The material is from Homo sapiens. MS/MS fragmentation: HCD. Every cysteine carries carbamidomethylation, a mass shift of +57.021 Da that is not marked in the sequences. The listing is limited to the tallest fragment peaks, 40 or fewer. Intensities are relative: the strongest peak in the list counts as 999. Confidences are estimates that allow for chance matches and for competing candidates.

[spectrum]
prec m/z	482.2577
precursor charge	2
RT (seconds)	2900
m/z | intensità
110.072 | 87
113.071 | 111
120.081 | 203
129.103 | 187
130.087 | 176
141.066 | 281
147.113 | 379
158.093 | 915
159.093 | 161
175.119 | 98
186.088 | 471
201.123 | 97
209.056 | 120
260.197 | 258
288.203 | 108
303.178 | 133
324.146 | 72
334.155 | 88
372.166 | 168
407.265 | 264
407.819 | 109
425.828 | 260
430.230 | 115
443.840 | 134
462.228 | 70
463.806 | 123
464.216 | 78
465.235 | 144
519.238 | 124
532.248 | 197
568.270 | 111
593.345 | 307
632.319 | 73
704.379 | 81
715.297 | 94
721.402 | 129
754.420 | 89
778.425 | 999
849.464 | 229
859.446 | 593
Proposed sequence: NAGQWFLK, probability 0.99
Modifications: none | Elemental formula: C46H66N12O11 | Intensity explained: 61% | From protein: Glycerophosphodiester phosphodiesterase domain-containing protein 5 (GDPD5, Q8WTR4) | Species: Homo sapiens | Stretches of unproven order: none
Fragment matches: 120.081 (imm. F); 129.103 (y1-H2O); 130.087 (y1-NH3); 147.113 (y1); 158.093 (a2); 159.093 (imm. W); 186.088 (b2); 260.197 (y2); 334.155 (int WF); 372.166 (int GQW); 407.265 (y3); 519.238 (int GQWF); 593.345 (y4); 704.379 (y5-NH3); 721.402 (y5); 778.425 (y6); 849.464 (y7)